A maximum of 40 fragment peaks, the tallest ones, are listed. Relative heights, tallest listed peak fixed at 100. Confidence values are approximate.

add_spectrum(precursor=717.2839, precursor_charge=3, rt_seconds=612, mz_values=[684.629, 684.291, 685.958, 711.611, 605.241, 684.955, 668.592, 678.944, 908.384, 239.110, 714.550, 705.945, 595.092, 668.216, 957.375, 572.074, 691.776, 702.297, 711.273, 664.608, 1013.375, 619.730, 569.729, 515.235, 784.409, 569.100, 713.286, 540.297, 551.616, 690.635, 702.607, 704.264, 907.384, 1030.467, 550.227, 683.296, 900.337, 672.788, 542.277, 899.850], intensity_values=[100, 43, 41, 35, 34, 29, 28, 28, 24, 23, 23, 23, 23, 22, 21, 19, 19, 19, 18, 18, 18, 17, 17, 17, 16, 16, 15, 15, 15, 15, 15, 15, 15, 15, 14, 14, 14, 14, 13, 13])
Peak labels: {"b2": 239.110, "y8++": 515.235, "y4": 540.297, "b10-H3PO4++": 569.729, "precursor-H3PO4+++": 684.629, "precursor-H2O+++": 711.273, "precursor-NH3+++": 711.611, "y15-H3PO4++": 907.384, "b8-H3PO4": 908.384}
Hits:
#1 THNS[Phospho]EVEEDDMDKHQQK (0.85)
Molecular formula: C82H129N26O38PS
Theoretical neutral mass: 2148.8419 Da
Precursor error: -5.6 ppm
Matched intensity: 30%
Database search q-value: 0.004
Protein: Protein jagged-1 (JAG1, P78504)
Protein's organism: Homo sapiens
Residues whose order the peaks leave open: T1-H2, N3-D9, D10-K13, H14-K17

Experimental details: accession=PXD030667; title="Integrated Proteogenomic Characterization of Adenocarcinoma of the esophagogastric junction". The sample was prepared from Homo sapiens. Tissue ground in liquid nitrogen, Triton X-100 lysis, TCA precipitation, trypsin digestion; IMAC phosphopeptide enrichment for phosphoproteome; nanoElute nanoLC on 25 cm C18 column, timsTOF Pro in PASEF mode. The peptides result from digestion with trypsin.